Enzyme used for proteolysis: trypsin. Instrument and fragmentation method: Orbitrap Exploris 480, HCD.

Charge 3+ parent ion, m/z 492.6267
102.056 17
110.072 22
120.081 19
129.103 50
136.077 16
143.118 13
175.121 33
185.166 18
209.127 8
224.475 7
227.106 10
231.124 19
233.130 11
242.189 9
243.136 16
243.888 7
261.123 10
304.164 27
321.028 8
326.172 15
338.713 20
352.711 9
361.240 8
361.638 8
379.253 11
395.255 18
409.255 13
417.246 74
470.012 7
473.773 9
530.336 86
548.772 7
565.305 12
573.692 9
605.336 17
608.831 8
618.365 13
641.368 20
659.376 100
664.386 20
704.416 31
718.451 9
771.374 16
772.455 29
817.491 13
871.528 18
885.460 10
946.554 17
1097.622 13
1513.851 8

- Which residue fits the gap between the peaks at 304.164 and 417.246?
  That is a gap of 113.082, so it matches leucine or isoleucine (L/I) (residue mass 113.084).

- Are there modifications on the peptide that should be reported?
  No, nothing to report.

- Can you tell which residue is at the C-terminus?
  The residue is arginine (R).

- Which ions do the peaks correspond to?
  [(102.056, "imm. E"), (110.072, "imm. H"), (175.121, "y1"), (209.127, "y3^2"), (227.106, "internal PE"), (242.189, "b2"), (243.136, "internal LE"), (304.164, "y2"), (326.172, "internal PEV"), (352.711, "b6^2"), (361.240, "b3-H2O"), (379.253, "b3"), (409.255, "b7^2"), (417.246, "y3"), (473.773, "b8^2"), (530.336, "y4"), (605.336, "b5"), (608.831, "y10-H2O^2"), (641.368, "y5-H2O"), (659.376, "y5"), (704.416, "b6"), (772.455, "y6"), (817.491, "b7"), (871.528, "y7"), (946.554, "b8"), (1097.622, "y9")]

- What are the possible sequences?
  IKHPEVLEILER
Probability: 99%

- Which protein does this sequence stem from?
  HTH ArsR-type DNA-binding domain protein (DEACI_2871, A0A8S0W425), residues 77 to 88.

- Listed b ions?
  b2, b3, b5, b6, b7 and b8.

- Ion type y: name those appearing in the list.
  y1, y2, y3, y4, y5, y6, y7 and y9.

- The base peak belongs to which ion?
  The peak at m/z 659.376 belongs to y5, i.e. the last 5 residues (EILER), charge 1+.